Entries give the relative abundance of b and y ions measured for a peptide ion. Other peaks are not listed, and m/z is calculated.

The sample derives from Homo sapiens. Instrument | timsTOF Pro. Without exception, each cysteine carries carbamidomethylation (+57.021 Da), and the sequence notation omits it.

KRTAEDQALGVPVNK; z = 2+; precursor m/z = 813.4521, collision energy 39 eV
```
360.224=100 (y3)
386.251=93 (b3)
457.277=74 (y4)
457.288=68 (b4)
1169.627=55 (b11)
556.345=49 (y5)
1169.616=44 (y11)
1266.680=28 (b12)
```

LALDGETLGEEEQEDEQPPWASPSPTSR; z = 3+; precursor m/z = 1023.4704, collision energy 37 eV
```
591.799=100 (y11++)
842.384=81 (y15++)
1085.537=65 (y10)
813.435=63 (b8)
460.251=51 (y4)
1128.488=50 (y20++)
644.336=49 (y6)
731.368=44 (y7)
802.405=42 (y8)
700.351=39 (b7)
870.457=36 (b9)
1182.590=25 (y11)
1257.584=23 (b12)
```

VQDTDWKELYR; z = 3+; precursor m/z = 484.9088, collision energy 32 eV
```
708.404=100 (y5)
1225.585=83 (y9)
580.309=71 (y4)
451.266=67 (y3)
894.483=54 (y6)
1009.510=42 (y7)
```

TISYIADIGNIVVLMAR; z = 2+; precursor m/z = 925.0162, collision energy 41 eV
```
972.566=100 (y9)
377.197=67 (y3)
764.383=63 (b7)
578.318=52 (b5)
589.349=50 (y5)
915.544=49 (y8)
1260.683=44 (b12)
490.281=43 (y4)
1200.677=43 (y11)
649.356=40 (b6)
877.467=37 (b8)
465.234=36 (b4)
1271.714=28 (y12)
246.156=28 (y2)
1085.650=27 (y10)
1384.798=25 (y13)
688.417=20 (y6)
```